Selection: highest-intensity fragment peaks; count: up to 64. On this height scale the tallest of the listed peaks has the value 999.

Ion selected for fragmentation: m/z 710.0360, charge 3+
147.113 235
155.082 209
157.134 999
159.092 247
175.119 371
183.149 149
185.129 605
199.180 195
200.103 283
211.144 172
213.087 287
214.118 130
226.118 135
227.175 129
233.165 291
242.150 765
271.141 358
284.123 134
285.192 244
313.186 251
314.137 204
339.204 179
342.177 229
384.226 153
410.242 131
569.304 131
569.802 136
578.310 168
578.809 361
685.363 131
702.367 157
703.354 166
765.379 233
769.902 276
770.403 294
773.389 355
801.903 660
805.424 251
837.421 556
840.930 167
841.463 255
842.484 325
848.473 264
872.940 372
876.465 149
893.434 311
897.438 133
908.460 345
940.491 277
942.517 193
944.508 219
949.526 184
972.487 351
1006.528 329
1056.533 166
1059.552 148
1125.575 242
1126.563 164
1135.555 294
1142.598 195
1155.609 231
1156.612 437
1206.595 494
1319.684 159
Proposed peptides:
1. ALGAAAAGPELAELQEM[Oxidation]WKR [high]
Calculated mass: 2127.0783 Da | Precursor mass error: +3.7 ppm | Intensity explained: 63% | Bond coverage: 14 of 19 | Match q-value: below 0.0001 | Protein: Spectrin beta chain, non-erythrocytic 2 (SPTBN2, O15020)
Peak labels: 155.082 is int(GP), 157.134 is a2, 159.092 is immonium W, 175.119 is y1, 185.129 is b2, 200.103 is int(GAA), 214.118 is int(AAA), 226.118 is int(AGP), 242.150 is b3, 271.141 is int(GAAA), 284.123 is int(GPE), 285.192 is a4, 313.186 is b4, 384.226 is b5, 765.379 is y5, 769.902 is y13-CH4SO++, 770.403 is y13-CH4SO++ isotope, 773.389 is y12++, 801.903 is y13++, 805.424 is y14-CH4SO++, 837.421 is y14++, 872.940 is y15++, 876.465 is y16-CH4SO++, 893.434 is y6, 908.460 is y16++, 940.491 is y18-CH4SO++, 942.517 is y7-CH4SO, 972.487 is y18++, 1006.528 is y7, 1135.555 is y8, 1142.598 is y9-CH4SO, 1206.595 is y9, 1319.684 is y10

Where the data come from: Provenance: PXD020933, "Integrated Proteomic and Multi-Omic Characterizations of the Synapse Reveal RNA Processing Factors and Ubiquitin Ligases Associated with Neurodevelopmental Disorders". The study's record names Homo sapiens and Mus musculus. Digestion: trypsin. Measured on Q Exactive (HCD).